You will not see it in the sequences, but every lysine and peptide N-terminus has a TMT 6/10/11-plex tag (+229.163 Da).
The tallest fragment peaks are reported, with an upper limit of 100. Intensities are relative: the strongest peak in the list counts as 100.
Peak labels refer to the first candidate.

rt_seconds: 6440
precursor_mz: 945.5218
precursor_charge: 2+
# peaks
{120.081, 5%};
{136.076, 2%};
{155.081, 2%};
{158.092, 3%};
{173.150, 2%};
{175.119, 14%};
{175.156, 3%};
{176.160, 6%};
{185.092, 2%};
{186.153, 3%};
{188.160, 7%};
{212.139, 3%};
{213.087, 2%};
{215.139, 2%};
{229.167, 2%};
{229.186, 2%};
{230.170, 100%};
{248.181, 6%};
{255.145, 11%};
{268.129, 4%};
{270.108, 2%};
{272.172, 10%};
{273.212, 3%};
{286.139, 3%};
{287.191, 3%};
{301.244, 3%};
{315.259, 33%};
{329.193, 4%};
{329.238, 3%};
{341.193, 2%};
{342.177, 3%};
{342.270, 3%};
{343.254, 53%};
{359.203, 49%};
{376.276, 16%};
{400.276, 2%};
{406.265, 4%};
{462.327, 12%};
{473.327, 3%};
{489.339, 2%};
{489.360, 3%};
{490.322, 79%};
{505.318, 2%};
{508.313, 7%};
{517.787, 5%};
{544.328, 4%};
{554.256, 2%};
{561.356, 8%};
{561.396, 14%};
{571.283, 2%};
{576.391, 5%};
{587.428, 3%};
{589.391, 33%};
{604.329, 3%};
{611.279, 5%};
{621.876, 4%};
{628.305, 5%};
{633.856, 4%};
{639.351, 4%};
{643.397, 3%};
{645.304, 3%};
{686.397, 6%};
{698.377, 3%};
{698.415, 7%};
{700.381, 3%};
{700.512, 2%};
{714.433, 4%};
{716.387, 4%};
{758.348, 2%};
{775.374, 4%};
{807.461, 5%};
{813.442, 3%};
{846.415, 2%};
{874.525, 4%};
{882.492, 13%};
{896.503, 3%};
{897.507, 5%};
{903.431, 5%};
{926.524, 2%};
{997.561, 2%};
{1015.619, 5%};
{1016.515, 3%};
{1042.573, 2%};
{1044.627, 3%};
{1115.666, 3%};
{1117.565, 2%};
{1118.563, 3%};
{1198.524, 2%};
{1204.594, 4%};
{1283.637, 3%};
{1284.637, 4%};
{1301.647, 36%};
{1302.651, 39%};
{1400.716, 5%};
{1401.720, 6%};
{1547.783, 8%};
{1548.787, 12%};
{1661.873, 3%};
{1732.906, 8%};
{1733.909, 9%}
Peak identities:
  120.081 immonium F
  155.081 int. GP
  158.092 y1-NH3
  175.119 y1
  185.092 int. PS
  213.087 int. PD
  215.139 int. TI
  230.170 tag ion
  255.145 y2-NH3
  268.129 int. PST-H2O
  270.108 int. GPD
  272.172 y2
  286.139 int. PST
  315.259 a1
  341.193 y3-H2O
  342.177 y3-NH3
  343.254 b1
  359.203 y3
  462.327 a2
  490.322 b2
  554.256 y5-NH3
  561.396 a3
  571.283 y5
  589.391 b3
  611.279 y6-NH3
  628.305 y6
  758.348 y7-NH3
  775.374 y7
  846.415 y8
  874.525 b6
  903.431 y9
  1016.515 y10
  1044.627 b8
  1115.666 b9
  1117.565 y11
  1118.563 y11 iso1
  1204.594 y12
  1283.637 y13-H2O
  1284.637 y13-H2O iso1
  1301.647 y13
  1302.651 y13 iso1
  1400.716 y14
  1401.720 y14 iso1
  1547.783 y15
  1548.787 y15 iso1
Best hit: IFVPSTIGAFGPDSPR (confidence 0.99)
Monoisotopic mass: 1889.0250 Da; Matched intensity: 73%; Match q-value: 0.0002; Protein: L-threonine 3-dehydrogenase, mitochondrial (Tdh, Q9VPE8); Species: Drosophila melanogaster; Precursor neutral mass: 1889.029 Da

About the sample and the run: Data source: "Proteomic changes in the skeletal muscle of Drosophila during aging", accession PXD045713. The sample is from Drosophila melanogaster. Sample conditions: run type: fraction series; strain: w1118; material: thorax (skeletal muscle), male; mixed conditions: age 1 week and 8 weeks; fraction: 15. Peptides were generated by digestion with trypsin. The peptide ions were fragmented by HCD; the mass spectrometer was Orbitrap Fusion.